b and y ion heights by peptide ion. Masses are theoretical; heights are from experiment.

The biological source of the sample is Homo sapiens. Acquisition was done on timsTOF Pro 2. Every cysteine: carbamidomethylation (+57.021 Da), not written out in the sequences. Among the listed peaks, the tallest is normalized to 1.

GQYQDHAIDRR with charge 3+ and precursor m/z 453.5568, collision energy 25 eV
(587.292 1.00) [y9^2],
(505.760 0.84) [y8^2],
(441.731 0.62) [y7^2],
(384.217 0.60) [y6^2],
(315.688 0.25) [y5^2],
(331.220 0.19) [y2]

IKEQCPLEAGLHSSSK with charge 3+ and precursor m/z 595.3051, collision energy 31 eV
(545.268 1.00) [y5],
(435.231 0.93) [b7^2],
(786.410 0.93) [y8],
(458.230 0.78) [y9^2],
(756.371 0.73) [b6],
(408.209 0.69) [y4],
(771.865 0.69) [y14^2],
(643.314 0.68) [y12^2],
(378.689 0.60) [b6^2],
(321.177 0.54) [y3],
(499.287 0.52) [b4],
(1069.535 0.52) [b9],
(659.318 0.35) [b5],
(1125.590 0.32) [y11],
(915.453 0.29) [y9],
(1285.620 0.29) [y12],
(715.373 0.27) [y7],
(535.271 0.15) [b9^2],
(563.299 0.15) [y11^2],
(658.352 0.13) [y6],
(1028.537 0.13) [y10],
(1126.556 0.12) [b10]

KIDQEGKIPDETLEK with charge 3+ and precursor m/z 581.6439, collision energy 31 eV
(671.336 1.00) [b6],
(831.409 0.82) [y7],
(734.388 0.70) [b13^2],
(416.208 0.54) [y7^2],
(619.330 0.52) [y5],
(751.373 0.52) [y13^2],
(734.357 0.46) [y6],
(357.213 0.38) [b3],
(276.155 0.38) [y2],
(677.846 0.37) [b12^2],
(614.314 0.35) [b5],
(799.431 0.33) [b7],
(807.915 0.33) [y14^2],
(456.761 0.27) [b8^2],
(389.239 0.22) [y3],
(490.287 0.22) [y4],
(912.515 0.19) [b8]

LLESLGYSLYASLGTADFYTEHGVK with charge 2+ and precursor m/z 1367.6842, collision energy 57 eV
(776.419 1.00) [b7],
(1267.595 0.80) [y11],
(833.415 0.74) [y7],
(569.304 0.63) [y5],
(1139.598 0.55) [b10],
(1595.770 0.51) [y15],
(670.352 0.49) [y6],
(976.535 0.48) [b9],
(1166.548 0.42) [y10],
(1324.617 0.34) [y12],
(863.451 0.22) [b8],
(1524.733 0.22) [y14],
(440.262 0.17) [y4],
(303.203 0.15) [y3]